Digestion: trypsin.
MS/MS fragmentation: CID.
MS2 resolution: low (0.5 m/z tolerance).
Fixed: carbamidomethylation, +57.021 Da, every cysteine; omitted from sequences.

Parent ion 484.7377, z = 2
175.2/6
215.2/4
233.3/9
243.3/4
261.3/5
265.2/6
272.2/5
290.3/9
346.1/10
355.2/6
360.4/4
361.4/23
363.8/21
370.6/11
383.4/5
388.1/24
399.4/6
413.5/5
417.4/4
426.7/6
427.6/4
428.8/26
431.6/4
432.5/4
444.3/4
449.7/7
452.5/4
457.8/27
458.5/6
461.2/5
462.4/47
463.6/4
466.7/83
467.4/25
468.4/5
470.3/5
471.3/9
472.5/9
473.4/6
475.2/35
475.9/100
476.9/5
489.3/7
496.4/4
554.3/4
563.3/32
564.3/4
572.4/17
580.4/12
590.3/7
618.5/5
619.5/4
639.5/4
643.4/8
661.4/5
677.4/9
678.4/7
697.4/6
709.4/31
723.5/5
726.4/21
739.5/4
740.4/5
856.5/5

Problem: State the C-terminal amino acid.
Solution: Arginine [R].

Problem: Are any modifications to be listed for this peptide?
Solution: Modifications to report: none.

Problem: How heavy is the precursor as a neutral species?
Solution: Using (m/z − 1.00728) × 2, the mass is 967.461 Da.

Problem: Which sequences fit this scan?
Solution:
1) EIYTTADR (confidence 99%)

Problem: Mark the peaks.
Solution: 175.2 y1 | 290.3 y2 | 361.4 y3 | 462.4 y4 | 563.3 y5 | 726.4 y6 | 363.8 y6++ | 243.3 b2 | 272.2 y2-H2O | 444.3 y4-H2O | 709.4 y6-NH3 | 388.1 b3-H2O | 489.3 b4-H2O | 590.3 b5-H2O | 661.4 b6-H2O | 215.2 a2 | 580.4 a5 | 475.9 precursor-H2O++ | 564.3 y5 isotope